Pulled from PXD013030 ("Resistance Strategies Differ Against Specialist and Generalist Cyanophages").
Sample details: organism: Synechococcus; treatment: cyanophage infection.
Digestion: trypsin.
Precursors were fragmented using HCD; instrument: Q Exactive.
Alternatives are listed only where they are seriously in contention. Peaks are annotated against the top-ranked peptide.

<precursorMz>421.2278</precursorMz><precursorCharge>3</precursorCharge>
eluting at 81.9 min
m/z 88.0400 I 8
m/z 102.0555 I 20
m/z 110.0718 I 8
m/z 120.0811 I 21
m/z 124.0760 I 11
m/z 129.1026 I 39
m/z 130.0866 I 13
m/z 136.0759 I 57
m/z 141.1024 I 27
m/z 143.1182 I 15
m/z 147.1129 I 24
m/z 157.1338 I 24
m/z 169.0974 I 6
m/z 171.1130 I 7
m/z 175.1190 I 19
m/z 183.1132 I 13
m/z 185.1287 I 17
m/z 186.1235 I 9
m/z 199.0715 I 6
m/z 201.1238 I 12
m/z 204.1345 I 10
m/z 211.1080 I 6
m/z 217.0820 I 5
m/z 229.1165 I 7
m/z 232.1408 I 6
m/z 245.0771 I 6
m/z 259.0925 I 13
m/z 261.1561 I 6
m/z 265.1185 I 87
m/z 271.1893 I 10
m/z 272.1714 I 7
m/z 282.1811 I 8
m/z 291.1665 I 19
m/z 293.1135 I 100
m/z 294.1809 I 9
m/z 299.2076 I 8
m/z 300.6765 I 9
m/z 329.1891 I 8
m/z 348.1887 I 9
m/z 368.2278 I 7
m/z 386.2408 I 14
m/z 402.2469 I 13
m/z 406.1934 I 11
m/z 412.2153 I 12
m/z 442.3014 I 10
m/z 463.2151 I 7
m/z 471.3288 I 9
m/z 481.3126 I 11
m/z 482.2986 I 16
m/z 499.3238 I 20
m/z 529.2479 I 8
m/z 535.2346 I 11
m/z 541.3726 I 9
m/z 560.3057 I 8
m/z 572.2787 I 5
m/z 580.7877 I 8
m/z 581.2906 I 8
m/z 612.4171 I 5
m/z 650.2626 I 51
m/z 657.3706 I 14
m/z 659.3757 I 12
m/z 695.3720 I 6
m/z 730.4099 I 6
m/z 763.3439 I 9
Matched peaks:
147.1129: y1 +K
291.1665: y3 +GS
406.1934: y4 +D
535.2346: y5 +E
650.2626: y6 +D
763.3439: y7 +I
186.1235: b1 +(cam)-K
299.2076: b2 +L
386.2408: b3 +S
499.3238: b4 +I
129.1026: y1-18
130.0866: y1-17
282.1811: b2-17
141.1024: b2-18(2+)
368.2278: b3-18
481.3126: b4-18
482.2986: b4-17
471.3288: a4
88.0400: imm(D)
102.0555: imm(E)
Peptide call: (cam)-KLSIIDEDGSK, 75%; or K(cam)LSIIDEDGSK, 15%